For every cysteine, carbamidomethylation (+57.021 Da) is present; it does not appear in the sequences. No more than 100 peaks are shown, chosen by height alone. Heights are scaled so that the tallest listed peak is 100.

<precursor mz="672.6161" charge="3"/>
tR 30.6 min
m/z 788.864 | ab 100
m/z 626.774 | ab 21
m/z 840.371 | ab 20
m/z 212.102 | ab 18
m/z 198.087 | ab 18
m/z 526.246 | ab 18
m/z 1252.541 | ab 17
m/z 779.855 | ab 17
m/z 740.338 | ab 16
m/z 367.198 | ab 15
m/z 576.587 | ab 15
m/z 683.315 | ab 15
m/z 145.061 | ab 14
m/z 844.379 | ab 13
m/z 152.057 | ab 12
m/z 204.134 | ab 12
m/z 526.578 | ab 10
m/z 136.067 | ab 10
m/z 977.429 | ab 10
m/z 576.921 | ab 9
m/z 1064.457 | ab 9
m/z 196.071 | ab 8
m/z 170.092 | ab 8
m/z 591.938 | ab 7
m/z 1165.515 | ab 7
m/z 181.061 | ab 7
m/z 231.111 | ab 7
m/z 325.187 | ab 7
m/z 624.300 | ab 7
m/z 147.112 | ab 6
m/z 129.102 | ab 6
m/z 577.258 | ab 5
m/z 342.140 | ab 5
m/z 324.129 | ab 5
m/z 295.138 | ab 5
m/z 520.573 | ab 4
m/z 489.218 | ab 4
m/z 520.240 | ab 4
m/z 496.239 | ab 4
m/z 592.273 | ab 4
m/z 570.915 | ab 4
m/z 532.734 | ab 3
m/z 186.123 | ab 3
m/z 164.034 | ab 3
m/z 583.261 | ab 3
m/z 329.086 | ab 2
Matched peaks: y(1) 147.112 | y(2) 204.134 | y(3) 367.198 | y(4) 496.239 | y(5) 624.300 | y(7) 840.371 | y(8) 977.429 | y(8)^2+ 489.218 | y(9) 1064.457 | y(9)^2+ 532.734 | y(10) 1165.515 | y(10)^2+ 583.261 | y(11) 1252.541 | y(11)^2+ 626.774 | y(12)^2+ 683.315 | y(13)^2+ 740.338 | y(14)^2+ 788.864 | b(2) 145.061 | y(1)-H2O 129.102 | y(2)-H2O 186.123 | y(14)-H2O^2+ 779.855 | y(15)-NH3^2+ 844.379 | b(4)-H3PO4 342.140 | int. PN 212.102 | int. PNL 325.187
Interpretation: GSS[+79.9663]QPNLSTSHSEQEYGK
Conf.: likely
Alternative assignments: GS[+79.9663]SQPNLSTSHSEQEYGK (unlikely)
The peaks do not settle the modification site.
Protein's organism: Homo sapiens

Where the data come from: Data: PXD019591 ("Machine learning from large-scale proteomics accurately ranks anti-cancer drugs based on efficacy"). The analysed material came from Homo sapiens. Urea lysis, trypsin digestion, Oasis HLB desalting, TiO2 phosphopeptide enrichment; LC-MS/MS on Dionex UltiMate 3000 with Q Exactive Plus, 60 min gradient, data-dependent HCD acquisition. Experimental condition: material: cancer cell line. Proteolytic enzyme: trypsin. MS instrument: Q Exactive Plus.